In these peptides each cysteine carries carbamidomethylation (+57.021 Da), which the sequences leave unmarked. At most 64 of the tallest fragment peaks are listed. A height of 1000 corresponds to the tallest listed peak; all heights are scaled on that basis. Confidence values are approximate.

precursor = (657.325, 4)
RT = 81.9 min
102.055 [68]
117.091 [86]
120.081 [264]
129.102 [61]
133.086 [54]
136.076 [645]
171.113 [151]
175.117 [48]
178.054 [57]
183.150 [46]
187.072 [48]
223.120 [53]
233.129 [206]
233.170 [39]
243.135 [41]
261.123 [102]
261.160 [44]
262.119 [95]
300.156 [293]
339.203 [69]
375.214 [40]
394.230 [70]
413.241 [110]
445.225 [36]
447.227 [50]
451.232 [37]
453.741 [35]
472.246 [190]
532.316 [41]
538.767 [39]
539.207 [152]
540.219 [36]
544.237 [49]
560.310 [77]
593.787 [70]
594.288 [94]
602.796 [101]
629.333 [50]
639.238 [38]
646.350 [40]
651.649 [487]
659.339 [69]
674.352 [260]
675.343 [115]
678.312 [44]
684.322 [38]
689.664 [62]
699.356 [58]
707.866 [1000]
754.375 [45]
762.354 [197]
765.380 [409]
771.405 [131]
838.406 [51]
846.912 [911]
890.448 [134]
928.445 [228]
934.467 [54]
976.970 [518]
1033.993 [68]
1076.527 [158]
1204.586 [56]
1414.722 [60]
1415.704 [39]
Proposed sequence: LGELFNPYYDPLQWKSSHFER, very strong, 99%
PTMs: none; Intensity explained: 87%; Bond coverage: 17 of 20; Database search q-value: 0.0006; Observed mass: 2625.271 Da
Marked peaks: y1 175.12 | y3 451.23 | y6 762.35 | y7 890.45 | y8 1076.53 | y8^2 538.77 | y9 1204.59 | y9^2 602.80 | y10^2 659.34 | y11 1414.72 | y11^2 707.87 | y11^3 472.25 | y12^2 765.38 | y13^2 846.91 | y14^2 928.45 | y15^2 976.97 | y15^3 651.65 | y16^2 1033.99 | y16^3 689.66 | y20^3 838.41 | b2 171.11 | b3 300.16 | b4 413.24 | b5 560.31 | b6 674.35 | b7 771.41 | b8 934.47 | y9-H2O^2 593.79 | y9-NH3^2 594.29 | y11-NH3^2 699.36 | b7-NH3 754.38 | a5 532.32 | int(GE) 187.07 | int(PY-CO) 233.13 | int(EL) 243.14 | int(PY) 261.12 | int(LF) 261.16 | int(FN) 262.12 | int(PLQ) 339.20 | int(GELF) 447.23 | imm. E 102.06 | imm. F 120.08 | imm. Y 136.08

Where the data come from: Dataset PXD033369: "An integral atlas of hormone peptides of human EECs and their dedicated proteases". This one is from Homo sapiens. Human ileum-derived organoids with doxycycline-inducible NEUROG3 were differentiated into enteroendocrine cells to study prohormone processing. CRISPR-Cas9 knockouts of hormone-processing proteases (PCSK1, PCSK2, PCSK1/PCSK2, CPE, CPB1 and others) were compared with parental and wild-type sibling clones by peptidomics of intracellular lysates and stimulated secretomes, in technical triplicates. Sample details: genotype: CPE knockout. The experiment did not involve protease digestion of the sample. Spectra were acquired on Orbitrap Exploris 480.